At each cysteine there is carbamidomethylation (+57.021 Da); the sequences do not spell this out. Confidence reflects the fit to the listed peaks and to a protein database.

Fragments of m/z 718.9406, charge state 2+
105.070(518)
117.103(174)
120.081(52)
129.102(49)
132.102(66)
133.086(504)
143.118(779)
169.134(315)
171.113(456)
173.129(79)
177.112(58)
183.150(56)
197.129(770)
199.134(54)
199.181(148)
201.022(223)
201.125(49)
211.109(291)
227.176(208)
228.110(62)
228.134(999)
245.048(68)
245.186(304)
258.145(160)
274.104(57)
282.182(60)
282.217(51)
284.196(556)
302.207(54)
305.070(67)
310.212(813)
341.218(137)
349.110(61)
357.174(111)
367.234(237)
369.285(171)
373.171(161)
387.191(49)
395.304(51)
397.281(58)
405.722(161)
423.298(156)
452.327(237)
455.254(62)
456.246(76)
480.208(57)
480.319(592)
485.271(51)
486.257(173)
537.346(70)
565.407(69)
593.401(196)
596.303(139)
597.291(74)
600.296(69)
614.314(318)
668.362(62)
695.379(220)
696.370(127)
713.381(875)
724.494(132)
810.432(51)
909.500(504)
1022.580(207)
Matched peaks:
y1 +L 132.102
y2 +I 245.186
y3 +G 302.207
y7 724.494
b2 +VQ 228.134
b3 +L 341.218
b4 +D 456.246
b6 +TG 614.314
b7 +V 713.381
b8 +P 810.432
b9 +V 909.500
b10 +I 1022.580
y2-H2O 227.176
y3-H2O 284.196
y4-H2O 397.281
b2-NH3 211.109
b6-H2O 596.303
b6-NH3 597.291
b7-H2O 695.379
int TGV 258.145
int DTG 274.104
int PVI 310.212
int QLD 357.174
int DTGV 373.171
int PVIL 423.298
int PVILG 480.319
int PVILGI 593.401
ID: VQLDTGVPVILGIL
Confidence: firm, 99%
Modified residues: none | Formula: C67H117N15O19 | Theoretical neutral mass: 1435.8650 Da | Precursor mass error: +1.1 ppm | Bonds covered: 11 of 13 | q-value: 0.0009 | Cleavage: one end was not made by the enzyme

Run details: The specimen is from Verticillium dahliae JR2. Conditions of this sample: strain: JR2; material: mycelium; medium: potato dextrose medium; time: 5 days growth; extract: GFP-Trap pull-down eluate. Protease: trypsin. Mass spectrometer: Q Exactive HF. Peaks come from MaxQuant's processed lists, in which most multiply charged fragments are given as 1+.